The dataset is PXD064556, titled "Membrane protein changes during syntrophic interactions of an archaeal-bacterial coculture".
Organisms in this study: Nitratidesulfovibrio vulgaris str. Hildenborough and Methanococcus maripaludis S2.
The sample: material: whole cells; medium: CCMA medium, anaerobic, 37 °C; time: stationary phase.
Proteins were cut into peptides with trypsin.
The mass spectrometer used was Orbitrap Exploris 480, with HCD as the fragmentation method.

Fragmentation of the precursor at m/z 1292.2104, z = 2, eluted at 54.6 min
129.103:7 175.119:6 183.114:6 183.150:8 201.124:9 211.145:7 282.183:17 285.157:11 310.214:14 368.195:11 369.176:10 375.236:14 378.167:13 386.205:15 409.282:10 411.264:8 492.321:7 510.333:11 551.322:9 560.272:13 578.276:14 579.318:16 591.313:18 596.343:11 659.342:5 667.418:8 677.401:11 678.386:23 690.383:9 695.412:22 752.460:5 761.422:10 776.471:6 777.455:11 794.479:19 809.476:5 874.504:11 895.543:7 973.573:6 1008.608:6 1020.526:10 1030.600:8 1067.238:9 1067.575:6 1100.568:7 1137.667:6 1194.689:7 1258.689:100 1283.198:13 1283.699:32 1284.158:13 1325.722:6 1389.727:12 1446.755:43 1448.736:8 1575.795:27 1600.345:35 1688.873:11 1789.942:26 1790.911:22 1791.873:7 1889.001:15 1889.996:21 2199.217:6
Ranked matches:
1. QGVTPLVVTLEGMPMGVLAVTDTVR | very strong
Mods: none | Chemical formula: C113H195N29O35S2 | Theoretical neutral mass: 2582.3812 Da | Precursor mass error: +9.7 ppm | Intensity explained: 74% | Bond coverage: 18 of 24
Peak assignments: y12 (1258.689); y14 (1446.755); precursor-NH3^2 (1283.699); y15 (1575.795); y17 (1789.942); b7-NH3 (678.386); b7 (695.412); y18 13C (1889.996); b8 (794.479); y5 (591.313); b6-NH3 (579.318); y18 (1889.001); b4 (386.205); int(PLV) (310.214); y3 (375.236); precursor-H2O^2 (1283.198); y13 (1389.727); b6 (596.343); b3 (285.157); y8 (874.504); y16 (1688.873); b8-NH3 (777.455); int(PLVVT) (510.333); b4-H2O (368.195); b7-H2O (677.401); y7 (761.422); b4-NH3 (369.176); int(PLVV) (409.282); int(VT) (201.124); y6 (690.383); y10 (1030.600); int(VTPL) (411.264); a7 (667.418); int(PL-CO) (183.150); b12 (1194.689); int(PL) (211.145); y1 (175.119); y9 (973.573); b13 (1325.722); b11 (1137.667); int(VT-H2O) (183.114); b10 (1008.608); b8-H2O (776.471)